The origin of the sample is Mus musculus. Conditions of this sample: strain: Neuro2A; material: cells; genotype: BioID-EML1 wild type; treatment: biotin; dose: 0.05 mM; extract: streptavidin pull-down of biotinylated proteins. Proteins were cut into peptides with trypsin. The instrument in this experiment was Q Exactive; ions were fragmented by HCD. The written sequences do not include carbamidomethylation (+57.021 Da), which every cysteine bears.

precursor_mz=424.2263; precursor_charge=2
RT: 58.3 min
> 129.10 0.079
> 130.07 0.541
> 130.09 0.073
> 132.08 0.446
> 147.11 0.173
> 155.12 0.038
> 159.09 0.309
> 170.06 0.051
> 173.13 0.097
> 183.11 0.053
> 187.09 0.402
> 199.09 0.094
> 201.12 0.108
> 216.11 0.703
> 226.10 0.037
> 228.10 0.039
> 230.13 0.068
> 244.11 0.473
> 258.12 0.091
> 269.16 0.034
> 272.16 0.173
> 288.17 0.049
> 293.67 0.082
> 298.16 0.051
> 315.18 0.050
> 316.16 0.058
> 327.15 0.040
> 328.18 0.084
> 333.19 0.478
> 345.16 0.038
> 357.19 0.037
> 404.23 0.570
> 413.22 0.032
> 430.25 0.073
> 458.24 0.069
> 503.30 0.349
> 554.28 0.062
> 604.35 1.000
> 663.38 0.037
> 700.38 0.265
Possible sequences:
1) GWTVAWK - 99%
Modifications: none; Molecular formula: C42H58N10O9; Monoisotopic mass: 846.4388 Da; Share of listed intensity explained: 69%; Protein's organism: Streptomyces avidinii; Order not shown by the fragments: G1-W2
Peak labels:
129.10 y1-H2O
130.09 y1-NH3
147.11 y1
159.09 Imm-W
173.13 int. TV-CO
183.11 int. TV-H2O
201.12 int. TV
216.11 a2
226.10 b2-H2O
230.13 int. AW-CO
244.11 b2
258.12 int. AW
272.16 int. TVA
293.67 y5-H2O(2+)
315.18 y2-H2O
316.16 y2-NH3
327.15 b3-H2O
333.19 y2
345.16 b3
357.19 int. VAW
404.23 y3
458.24 int. WTVA
503.30 y4
604.35 y5